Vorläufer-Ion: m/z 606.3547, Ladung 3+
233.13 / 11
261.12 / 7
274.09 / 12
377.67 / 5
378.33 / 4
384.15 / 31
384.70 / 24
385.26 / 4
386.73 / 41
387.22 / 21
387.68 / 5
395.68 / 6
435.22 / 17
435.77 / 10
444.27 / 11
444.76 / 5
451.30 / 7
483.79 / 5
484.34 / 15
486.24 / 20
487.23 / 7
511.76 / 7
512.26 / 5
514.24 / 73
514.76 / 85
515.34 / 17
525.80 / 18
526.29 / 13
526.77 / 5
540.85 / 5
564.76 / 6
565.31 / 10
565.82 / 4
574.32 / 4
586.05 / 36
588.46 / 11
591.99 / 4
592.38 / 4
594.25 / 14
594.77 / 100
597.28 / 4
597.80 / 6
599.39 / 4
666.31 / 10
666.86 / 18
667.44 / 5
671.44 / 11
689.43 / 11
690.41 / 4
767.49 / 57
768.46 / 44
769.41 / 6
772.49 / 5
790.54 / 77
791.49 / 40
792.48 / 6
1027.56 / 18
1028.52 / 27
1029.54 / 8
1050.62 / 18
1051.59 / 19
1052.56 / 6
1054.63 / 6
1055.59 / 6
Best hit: [TMTpro]-LGLTTPYPALPDVR
Est. probability: 99%
Chemical formula: C78[13C]7H138N18[15N]2O23
Precursor mass error: +0.2 ppm
Matched intensity: 42%
Bond coverage: 9 of 13
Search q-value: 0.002
Protein: Short-chain dehydrogenase/reductase SDR (KY5_0701, A0A291Q1X7)
Position in protein: 190-203
Species: Streptomyces formicae
Precursor neutral mass: 1816.042 Da
Residues whose order the peaks leave open: L1-L3, P11-D12, V13-R14
Marked peaks: y2 274.09 | y7²⁺ 384.15 | b6²⁺ 444.27 | y4 486.24 | y4 isotope 487.23 | y9²⁺ 514.76 | b7²⁺ 525.80 | y10²⁺ 564.76 | b8²⁺ 574.32 | b3 588.46 | y5 599.39 | b10²⁺ 666.86 | b4-H2O 671.44 | b4 689.43 | b4 isotope 690.41 | y7 767.49 | b5 790.54 | b5 isotope 791.49 | y9 1027.56 | b7 1050.62

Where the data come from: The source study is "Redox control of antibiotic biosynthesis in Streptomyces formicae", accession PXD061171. Origin (species): Streptomyces formicae. Sample conditions: material: whole-cell biomass; medium: SFM agar; time: 5 days growth. The protein sample was treated with trypsin for digestion. Precursors were fragmented using CID; instrument: Orbitrap Eclipse. Fragment m/z values are accurate only to about 0.5.